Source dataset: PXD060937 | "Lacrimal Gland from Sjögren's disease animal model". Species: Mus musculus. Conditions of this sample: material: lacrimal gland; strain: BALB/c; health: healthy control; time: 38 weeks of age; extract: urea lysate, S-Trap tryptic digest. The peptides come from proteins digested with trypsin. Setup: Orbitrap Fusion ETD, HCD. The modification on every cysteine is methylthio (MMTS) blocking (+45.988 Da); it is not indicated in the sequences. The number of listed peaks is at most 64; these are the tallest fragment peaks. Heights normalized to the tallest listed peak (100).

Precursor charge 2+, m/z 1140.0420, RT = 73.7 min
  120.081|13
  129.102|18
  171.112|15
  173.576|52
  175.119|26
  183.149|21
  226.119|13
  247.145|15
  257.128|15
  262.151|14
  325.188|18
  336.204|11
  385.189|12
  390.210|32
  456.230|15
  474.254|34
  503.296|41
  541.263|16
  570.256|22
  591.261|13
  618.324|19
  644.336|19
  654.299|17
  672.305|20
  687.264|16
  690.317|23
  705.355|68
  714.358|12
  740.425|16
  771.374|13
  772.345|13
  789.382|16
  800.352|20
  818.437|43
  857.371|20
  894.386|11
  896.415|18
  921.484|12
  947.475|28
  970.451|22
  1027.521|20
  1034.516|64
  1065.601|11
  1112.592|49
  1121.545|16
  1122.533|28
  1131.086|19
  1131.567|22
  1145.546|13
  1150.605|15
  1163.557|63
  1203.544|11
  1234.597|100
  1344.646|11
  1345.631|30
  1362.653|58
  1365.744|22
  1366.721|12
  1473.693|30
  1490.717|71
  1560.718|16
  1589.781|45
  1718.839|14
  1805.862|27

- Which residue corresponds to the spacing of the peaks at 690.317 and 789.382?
  gap=99.065; residue=valine (V); residue mass=99.068

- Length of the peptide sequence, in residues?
  Peptide length = 21 residues.

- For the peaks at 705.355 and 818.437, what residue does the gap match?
  gap=113.082; residue=leucine or isoleucine (L/I); residue mass=113.084

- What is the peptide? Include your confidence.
    VAMTASEVQQAESEISDIQSR: 99%

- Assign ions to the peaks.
  1234.597,y11+
1490.717,y13+
705.355,y6+
1034.516,y9+
1163.557,y10+
1362.653,y12+
1589.781,y14+
818.437,y7+
503.296,y4+
390.210,y3+
1473.693,y13-NH3+
1345.631,y12-NH3+
947.475,y8+
1805.862,y16+
175.119,y1+
690.317,b7+
672.305,b7-H2O+
618.324,y5+
789.382,b8+
171.112,b2+
456.230,b5-H2O+
262.151,y2+
1718.839,y15+
1145.546,y10-H2O+
771.374,b8-H2O+
385.189,b4-H2O+
1344.646,y12-H2O+

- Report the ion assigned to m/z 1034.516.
  That's y9+ at m/z 1034.516, in other words the last 9 residues (SEISDIQSR), charge 1+.